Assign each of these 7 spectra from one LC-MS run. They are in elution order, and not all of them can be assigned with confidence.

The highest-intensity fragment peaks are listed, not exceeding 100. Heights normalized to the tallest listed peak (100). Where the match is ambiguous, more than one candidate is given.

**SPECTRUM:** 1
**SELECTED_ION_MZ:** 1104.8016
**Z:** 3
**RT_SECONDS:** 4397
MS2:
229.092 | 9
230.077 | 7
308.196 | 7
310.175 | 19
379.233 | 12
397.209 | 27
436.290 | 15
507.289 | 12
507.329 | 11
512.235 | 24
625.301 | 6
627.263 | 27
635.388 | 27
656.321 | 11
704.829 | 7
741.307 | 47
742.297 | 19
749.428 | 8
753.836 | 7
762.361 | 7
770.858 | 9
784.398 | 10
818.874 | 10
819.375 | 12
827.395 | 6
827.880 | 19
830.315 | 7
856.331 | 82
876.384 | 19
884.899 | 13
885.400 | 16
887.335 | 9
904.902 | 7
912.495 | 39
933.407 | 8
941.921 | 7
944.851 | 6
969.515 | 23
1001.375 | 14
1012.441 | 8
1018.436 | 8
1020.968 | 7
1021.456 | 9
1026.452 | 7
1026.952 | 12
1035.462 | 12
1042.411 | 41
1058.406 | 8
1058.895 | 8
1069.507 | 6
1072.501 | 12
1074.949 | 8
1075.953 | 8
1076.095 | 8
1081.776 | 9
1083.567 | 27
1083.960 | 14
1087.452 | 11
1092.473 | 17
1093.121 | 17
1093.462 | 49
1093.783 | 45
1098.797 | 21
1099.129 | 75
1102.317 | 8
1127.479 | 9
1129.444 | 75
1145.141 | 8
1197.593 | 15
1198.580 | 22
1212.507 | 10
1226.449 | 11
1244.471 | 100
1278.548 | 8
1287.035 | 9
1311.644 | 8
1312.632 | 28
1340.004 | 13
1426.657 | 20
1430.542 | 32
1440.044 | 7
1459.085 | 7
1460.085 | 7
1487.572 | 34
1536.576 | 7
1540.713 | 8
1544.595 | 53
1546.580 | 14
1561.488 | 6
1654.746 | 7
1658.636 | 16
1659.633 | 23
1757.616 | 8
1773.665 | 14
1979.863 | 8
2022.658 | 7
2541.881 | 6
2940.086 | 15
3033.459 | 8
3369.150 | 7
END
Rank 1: KPPLAQGGYGNNNN[Deamidated]NNNGGWDSWDNDDSYK
Match confidence: 70%
Could also be: KPPLAQGGYGNNN[Deamidated]NNNNGGWDSWDNDDSYK (prob. 10%); KPPLAQGGYGNN[Deamidated]NNNNNGGWDSWDNDDSYK (prob. 10%); KPPLAQGGYGNNNNN[Deamidated]NNGGWDSWDNDDSYK (prob. 5%)
Positional isomers that this scan does not fully resolve.
Peak identities (best match): {"y2 +YK": 310.175, "y3 +S": 397.209, "y4 +D": 512.235, "y5 +D": 627.263, "y6 +N": 741.307, "y7 +D": 856.331, "y8 +W": 1042.411, "y9 +S": 1129.444, "y10 +D": 1244.471, "y11 +W": 1430.542, "y12 +G": 1487.572, "y13 +G": 1544.595, "y14 +N": 1658.636, "y17^2 +N[Deamidated]NN": 1001.375, "y18^2 +N": 1058.406, "b4": 436.290, "b5 +A": 507.329, "b6 +Q": 635.388, "b8 +GG": 749.428, "b9 +Y": 912.495, "b10 +G": 969.515, "b11 +N": 1083.567, "b12 +N": 1197.593, "b13 +N": 1311.644, "b13^2": 656.321, "b14 +N[Deamidated]": 1426.657, "b15 +N": 1540.713, "b15^2": 770.858, "b16 +N": 1654.746, "b16^2": 827.880, "b17^2 +N": 884.899, "b19^2 +GG": 941.921, "b21^2 +WD": 1092.473, "y10-18": 1226.449, "b14-18^2": 704.829, "b16-18^2": 818.874, "b16-17^2": 819.375, "b17-17^2": 876.384, "b18-17^2": 904.902, "b19-17^2": 933.407, "b20-17^2": 1026.452, "b21-17^2": 1083.960, "b22-17^2": 1127.479, "precursor-18^3": 1098.797, "precursor-17^3": 1099.129, "int NN": 229.092, "int NN[Deamidated]": 230.077, "int PPL": 308.196, "int PPLA": 379.233, "int PPLAQ": 507.289, "b17^2 M+1": 885.400, "b20-17^2 M+1": 1026.952, "y14 M+1": 1659.633}

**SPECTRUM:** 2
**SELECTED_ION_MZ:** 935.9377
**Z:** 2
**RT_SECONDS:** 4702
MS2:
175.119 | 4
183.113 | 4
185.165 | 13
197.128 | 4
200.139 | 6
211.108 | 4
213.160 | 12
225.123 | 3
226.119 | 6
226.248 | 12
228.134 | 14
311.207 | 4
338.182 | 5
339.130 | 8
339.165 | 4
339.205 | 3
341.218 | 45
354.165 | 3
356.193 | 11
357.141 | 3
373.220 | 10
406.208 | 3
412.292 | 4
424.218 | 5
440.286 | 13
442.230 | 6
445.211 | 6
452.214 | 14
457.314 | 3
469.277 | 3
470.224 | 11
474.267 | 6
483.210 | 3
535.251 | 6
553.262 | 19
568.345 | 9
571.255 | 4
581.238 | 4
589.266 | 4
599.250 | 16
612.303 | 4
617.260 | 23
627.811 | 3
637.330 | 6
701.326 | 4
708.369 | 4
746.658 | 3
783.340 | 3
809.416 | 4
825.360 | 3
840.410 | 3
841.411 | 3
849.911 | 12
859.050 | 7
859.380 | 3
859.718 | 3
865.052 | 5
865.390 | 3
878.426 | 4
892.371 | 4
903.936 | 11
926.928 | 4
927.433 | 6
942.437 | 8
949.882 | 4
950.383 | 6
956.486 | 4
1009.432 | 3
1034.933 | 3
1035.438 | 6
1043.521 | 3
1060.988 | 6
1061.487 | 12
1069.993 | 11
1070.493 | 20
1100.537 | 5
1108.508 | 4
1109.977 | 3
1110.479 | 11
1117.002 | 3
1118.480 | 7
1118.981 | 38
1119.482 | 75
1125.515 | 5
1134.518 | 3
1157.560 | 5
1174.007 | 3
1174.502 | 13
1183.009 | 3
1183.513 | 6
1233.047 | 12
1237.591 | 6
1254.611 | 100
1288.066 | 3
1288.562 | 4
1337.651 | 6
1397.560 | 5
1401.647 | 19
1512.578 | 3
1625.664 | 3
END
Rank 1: N[Deamidated]GPSLM[Oxidation]PGGSFTAYNNVK
Match confidence: 99%
Could also be: none close
Backbone bonds with an ion: 13 of 17
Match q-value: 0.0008
Residues the ladder does not order: P3-S4, N15-K18
Peak identities: {"y4": 474.267, "y5 +Y": 637.330, "y6 +A": 708.369, "y7 +T": 809.416, "y8 +F": 956.486, "y9 +S": 1043.521, "y10 +G": 1100.537, "y11 +G": 1157.560, "y12 +P": 1254.611, "y12^2": 627.811, "y13 +M[Oxidation]": 1401.647, "y13^2": 701.326, "y16^2 +PSL": 849.911, "y17^2 +G": 878.426, "b4": 357.141, "b5 +L": 470.224, "b6 +M[Oxidation]": 617.260, "y12-17": 1237.591, "y13-64": 1337.651, "b4-18": 339.130, "b5-18": 452.214, "b6-64": 553.262, "b6-18": 599.250, "a5": 442.230, "a6": 589.266, "precursor-64^2": 903.936, "precursor-18^2": 926.928, "int PSLM[Oxidation]": 445.211, "precursor-18^2 M+1": 927.433}

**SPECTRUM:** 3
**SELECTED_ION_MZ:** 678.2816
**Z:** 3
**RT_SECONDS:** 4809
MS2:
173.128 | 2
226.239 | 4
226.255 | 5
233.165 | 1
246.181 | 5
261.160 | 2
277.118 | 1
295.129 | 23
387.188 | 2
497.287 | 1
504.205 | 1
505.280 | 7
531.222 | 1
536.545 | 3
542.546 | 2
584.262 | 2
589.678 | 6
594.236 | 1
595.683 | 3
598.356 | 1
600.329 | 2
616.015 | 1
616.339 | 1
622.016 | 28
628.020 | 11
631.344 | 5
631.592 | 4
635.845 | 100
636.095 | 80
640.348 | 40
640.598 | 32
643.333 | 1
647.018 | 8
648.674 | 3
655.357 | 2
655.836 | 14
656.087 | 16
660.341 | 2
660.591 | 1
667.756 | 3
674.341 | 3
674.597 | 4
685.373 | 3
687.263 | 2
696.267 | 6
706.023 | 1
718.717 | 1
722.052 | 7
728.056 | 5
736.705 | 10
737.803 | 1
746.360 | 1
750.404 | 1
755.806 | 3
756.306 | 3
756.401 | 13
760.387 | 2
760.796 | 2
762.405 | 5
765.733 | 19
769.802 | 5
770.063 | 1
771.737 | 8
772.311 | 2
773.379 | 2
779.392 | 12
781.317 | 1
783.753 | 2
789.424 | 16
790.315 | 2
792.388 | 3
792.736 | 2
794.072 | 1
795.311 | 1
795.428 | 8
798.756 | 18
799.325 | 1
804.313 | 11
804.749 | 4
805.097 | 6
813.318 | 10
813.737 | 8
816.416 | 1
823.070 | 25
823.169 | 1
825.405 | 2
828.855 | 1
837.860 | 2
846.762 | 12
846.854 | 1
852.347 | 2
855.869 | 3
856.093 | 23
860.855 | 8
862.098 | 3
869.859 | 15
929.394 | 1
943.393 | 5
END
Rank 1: KEEKEES[Dehydrated]DDDM[Oxidation]GFSLFE
Match confidence: 20%
Could also be: KEEKEESD[Dehydrated]DDM[Oxidation]GFSLFE (prob. 10%); KEEKEESDD[Dehydrated]DM[Oxidation]GFSLFE (prob. 10%); anything else (prob. 60%)
Positional isomers that this scan does not fully resolve.
Peak identities (best match): {"y2 +FE": 295.129, "b3 +KEE": 387.188, "b10^2": 594.236, "b11^2 +M[Oxidation]": 667.756, "b12^2 +G": 696.267, "b13^2 +F": 769.802, "b14^2 +S": 813.318, "b15^2 +L": 869.859, "b16^2 +F": 943.393, "y2-18": 277.118, "b12-18^2": 687.263, "b13-18^2": 760.796, "b14-18^2": 804.313, "b15-18^2": 860.855}

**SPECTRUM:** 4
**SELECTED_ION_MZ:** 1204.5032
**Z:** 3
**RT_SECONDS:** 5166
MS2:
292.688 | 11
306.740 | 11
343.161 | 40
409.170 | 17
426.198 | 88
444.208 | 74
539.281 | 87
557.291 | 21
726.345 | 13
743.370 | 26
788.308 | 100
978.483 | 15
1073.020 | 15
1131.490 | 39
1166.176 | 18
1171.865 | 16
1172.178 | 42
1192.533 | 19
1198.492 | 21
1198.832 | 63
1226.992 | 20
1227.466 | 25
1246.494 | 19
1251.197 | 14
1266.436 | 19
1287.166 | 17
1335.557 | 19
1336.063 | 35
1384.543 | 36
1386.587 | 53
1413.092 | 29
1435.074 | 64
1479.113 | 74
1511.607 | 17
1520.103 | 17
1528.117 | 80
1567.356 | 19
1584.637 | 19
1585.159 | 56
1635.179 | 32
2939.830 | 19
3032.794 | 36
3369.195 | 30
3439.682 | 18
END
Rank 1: DNLTLWT[Phospho]SDISEEGGDDAHKTN[Deamidated]GSAKPGAGGDDAE
Match confidence: 60%
Could also be: anything else (prob. 40%)
Peak identities: {"y9": 788.308, "y13": 1131.490, "y14 +N[Deamidated]": 1246.494, "y29^2": 1435.074, "y30^2 +W": 1528.117, "y32^2 +TL": 1635.179, "b3 +DNL": 343.161, "b4 +T": 444.208, "b5 +L": 557.291, "b6 +W": 743.370, "b13": 1584.637, "y28-18^2": 1335.557, "y28-17^2": 1336.063, "y30-98^2": 1479.113, "b4-18": 426.198, "b5-18": 539.281, "b6-17": 726.345, "precursor-98^3": 1171.865, "precursor-18^3": 1198.492, "precursor-17^3": 1198.832}

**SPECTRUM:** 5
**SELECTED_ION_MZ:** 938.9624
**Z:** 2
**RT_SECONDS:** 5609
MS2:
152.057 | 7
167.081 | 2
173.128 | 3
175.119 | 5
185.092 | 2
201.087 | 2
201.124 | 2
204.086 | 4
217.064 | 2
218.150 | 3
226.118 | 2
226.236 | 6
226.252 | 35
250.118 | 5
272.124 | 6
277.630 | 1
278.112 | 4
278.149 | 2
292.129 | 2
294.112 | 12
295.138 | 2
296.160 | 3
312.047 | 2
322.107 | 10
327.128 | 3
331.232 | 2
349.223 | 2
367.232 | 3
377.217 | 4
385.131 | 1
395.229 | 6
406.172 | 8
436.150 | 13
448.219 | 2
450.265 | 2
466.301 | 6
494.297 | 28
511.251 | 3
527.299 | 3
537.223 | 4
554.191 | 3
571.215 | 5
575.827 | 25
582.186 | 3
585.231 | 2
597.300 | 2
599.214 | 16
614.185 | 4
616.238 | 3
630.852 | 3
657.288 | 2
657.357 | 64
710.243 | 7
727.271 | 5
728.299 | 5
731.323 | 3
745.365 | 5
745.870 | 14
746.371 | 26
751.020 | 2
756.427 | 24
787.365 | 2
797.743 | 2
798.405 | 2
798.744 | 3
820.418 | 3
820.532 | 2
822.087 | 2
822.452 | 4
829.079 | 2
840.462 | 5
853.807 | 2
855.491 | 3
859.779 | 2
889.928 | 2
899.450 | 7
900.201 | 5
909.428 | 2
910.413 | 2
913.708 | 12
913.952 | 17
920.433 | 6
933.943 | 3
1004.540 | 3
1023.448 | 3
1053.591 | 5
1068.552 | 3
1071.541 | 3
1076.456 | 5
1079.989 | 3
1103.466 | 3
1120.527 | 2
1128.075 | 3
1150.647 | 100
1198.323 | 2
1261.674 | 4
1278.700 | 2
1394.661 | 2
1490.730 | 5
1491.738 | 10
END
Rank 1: C[Trioxidation]GINYQPPTVVPGGDLAK
Match confidence: 85%
Could also be: anything else (prob. 15%)
Backbone bonds with an ion: 10 of 17
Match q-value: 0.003
Residues the ladder does not order: C1-I3, P8-T9, P12-D15, A17-K18
Peak identities: {"y2 +AK": 218.150, "y3 +L": 331.232, "y7": 657.357, "y8 +V": 756.427, "y9 +V": 855.491, "y11 +PT": 1053.591, "y11^2": 527.299, "y12 +P": 1150.647, "y12^2": 575.827, "y13 +Q": 1278.700, "b3 +C[Trioxidation]GI": 322.107, "b4 +N": 436.150, "b5 +Y": 599.214, "b6 +Q": 727.271, "y2-17": 201.124, "y13-17": 1261.674, "y13-18^2": 630.852, "b5-17": 582.186, "b6-17": 710.243, "a3": 294.112, "a5": 571.215, "int QP": 226.118, "int NY-28": 250.118, "int NY": 278.112, "int PPT-18": 278.149, "int YQ": 292.129, "int PPT": 296.160, "int PGGD": 327.128, "int PPTV": 395.229, "int NYQ": 406.172, "int GINY": 448.219, "int PPTVV": 494.297, "int PGGDLA": 511.251}

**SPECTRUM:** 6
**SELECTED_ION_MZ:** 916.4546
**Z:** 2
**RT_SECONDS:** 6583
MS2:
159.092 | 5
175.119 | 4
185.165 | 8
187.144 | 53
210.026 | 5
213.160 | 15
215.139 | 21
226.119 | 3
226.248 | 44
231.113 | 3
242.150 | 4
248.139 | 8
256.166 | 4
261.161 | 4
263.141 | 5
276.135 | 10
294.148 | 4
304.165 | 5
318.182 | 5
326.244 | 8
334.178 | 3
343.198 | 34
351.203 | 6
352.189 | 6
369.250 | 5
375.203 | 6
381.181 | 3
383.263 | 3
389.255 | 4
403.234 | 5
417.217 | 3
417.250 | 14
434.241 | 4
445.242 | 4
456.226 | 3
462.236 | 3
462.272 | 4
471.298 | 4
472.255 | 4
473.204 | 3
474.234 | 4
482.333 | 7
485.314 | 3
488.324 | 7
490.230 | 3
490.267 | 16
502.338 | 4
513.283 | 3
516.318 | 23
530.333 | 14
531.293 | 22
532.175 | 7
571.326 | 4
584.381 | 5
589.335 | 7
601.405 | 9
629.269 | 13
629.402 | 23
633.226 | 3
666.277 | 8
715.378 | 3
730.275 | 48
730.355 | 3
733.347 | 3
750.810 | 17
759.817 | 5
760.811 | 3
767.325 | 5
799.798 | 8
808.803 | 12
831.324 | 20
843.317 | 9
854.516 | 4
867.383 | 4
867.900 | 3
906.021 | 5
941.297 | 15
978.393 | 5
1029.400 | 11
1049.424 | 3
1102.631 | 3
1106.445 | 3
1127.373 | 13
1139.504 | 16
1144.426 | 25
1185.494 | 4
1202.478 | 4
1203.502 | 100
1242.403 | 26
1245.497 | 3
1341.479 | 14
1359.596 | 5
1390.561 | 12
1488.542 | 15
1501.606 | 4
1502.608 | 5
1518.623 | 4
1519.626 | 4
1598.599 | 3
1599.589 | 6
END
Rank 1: VILFGVPGAFTPTC[Trioxidation]SM[Oxidation]K
Match confidence: 90%
Could also be: none close
Backbone bonds with an ion: 14 of 16
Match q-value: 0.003
Residues the ladder does not order: V1-I2, M16-K17
Peak identities: {"y2 +M[Oxidation]K": 294.148, "y3 +S": 381.181, "y4 +C[Trioxidation]": 532.175, "y5 +T": 633.226, "y6 +P": 730.275, "y7 +T": 831.324, "y8 +F": 978.393, "y9 +A": 1049.424, "y10 +G": 1106.445, "y11 +P": 1203.502, "y13 +GV": 1359.596, "b2 +VI": 213.160, "b3 +L": 326.244, "b5 +FG": 530.333, "b6 +V": 629.402, "b9 +PGA": 854.516, "b11 +FT": 1102.631, "y6-64": 666.277, "y7-64": 767.325, "y11-64": 1139.504, "y11-18": 1185.494, "a2": 185.165, "a5": 502.338, "a6": 601.405, "int PGA": 226.119, "int GAF": 276.135, "int FGV": 304.165, "int LFG": 318.182, "int AFTP": 417.217, "int LFGV": 417.250, "int PGAFT": 474.234}

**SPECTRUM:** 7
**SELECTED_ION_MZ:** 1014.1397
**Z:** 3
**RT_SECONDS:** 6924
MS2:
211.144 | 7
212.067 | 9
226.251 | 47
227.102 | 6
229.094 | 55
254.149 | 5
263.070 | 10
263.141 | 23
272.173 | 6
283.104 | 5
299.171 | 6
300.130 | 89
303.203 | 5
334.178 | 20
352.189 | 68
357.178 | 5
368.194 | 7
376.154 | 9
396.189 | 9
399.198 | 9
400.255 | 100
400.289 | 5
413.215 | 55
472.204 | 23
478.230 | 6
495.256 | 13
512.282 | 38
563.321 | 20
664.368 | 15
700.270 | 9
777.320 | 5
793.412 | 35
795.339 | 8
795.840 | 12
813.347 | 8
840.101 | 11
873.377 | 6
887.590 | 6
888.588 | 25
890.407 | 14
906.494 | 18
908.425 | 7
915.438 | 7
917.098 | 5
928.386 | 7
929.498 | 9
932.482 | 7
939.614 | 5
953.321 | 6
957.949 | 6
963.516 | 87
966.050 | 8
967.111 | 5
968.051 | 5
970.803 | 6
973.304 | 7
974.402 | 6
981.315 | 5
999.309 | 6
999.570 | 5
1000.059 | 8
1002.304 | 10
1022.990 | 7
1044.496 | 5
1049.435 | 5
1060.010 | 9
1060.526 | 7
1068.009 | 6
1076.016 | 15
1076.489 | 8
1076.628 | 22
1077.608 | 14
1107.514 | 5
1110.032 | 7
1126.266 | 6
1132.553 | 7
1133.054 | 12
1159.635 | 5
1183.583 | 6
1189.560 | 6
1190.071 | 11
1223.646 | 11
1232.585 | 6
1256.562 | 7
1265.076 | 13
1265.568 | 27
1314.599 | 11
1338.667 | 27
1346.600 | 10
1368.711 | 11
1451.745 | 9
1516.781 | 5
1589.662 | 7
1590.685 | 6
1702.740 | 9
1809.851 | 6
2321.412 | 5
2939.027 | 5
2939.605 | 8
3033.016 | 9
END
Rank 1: NNAIVC[Trioxidation]NIGHFDNEIDM[Oxidation]LGLETYPGVK
Match confidence: 90%
Could also be: none close
Backbone bonds with an ion: 19 of 26
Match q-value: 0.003
Residues the ladder does not order: G9-F11, N13-E14, M17-L18, G25-K27
Peak identities: {"y3 +GVK": 303.203, "y4 +P": 400.255, "y5 +Y": 563.321, "y6 +T": 664.368, "y7 +E": 793.412, "y8 +L": 906.494, "y9 +G": 963.516, "y11 +M[Oxidation]L": 1223.646, "y12 +D": 1338.667, "y13 +I": 1451.745, "y16 +DNE": 1809.851, "y19^2 +GHF": 1076.016, "y20^2 +I": 1132.553, "y21^2 +N": 1189.560, "y22^2 +C[Trioxidation]": 1265.076, "y23^2 +V": 1314.599, "b2 +NN": 229.094, "b3 +A": 300.130, "b4 +I": 413.215, "b5 +V": 512.282, "b7 +C[Trioxidation]N": 777.320, "b8 +I": 890.407, "b12": 1346.600, "b14 +NE": 1589.662, "b14^2": 795.339, "b15 +I": 1702.740, "y11-64": 1159.635, "y14-64": 1516.781, "y22-17^2": 1256.562, "b2-17": 212.067, "b3-17": 283.104, "b4-17": 396.189, "b5-17": 495.256, "b8-17": 873.377, "b17-17^2": 974.402, "int PGV": 254.149, "int DM[Oxidation]": 263.070, "int NAI": 299.171, "int NEI": 357.178, "int IDM[Oxidation]": 376.154, "int DNEI": 472.204, "b14^2 M+1": 795.840, "y20^2 M+1": 1133.054, "y21^2 M+1": 1190.071, "y22^2 M+1": 1265.568}

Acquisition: Sample species: Arabidopsis thaliana. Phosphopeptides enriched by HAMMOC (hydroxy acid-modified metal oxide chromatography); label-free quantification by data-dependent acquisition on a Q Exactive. Experimental condition: strain: Col-0; genotype: wild type; material: root; treatment: abscisic acid (ABA); dose: 50 µM; time: 0 min; extract: phosphopeptide enrichment (HAMMOC). The peptides come from proteins digested with trypsin. Mass spectrometer Q Exactive, fragmentation HCD.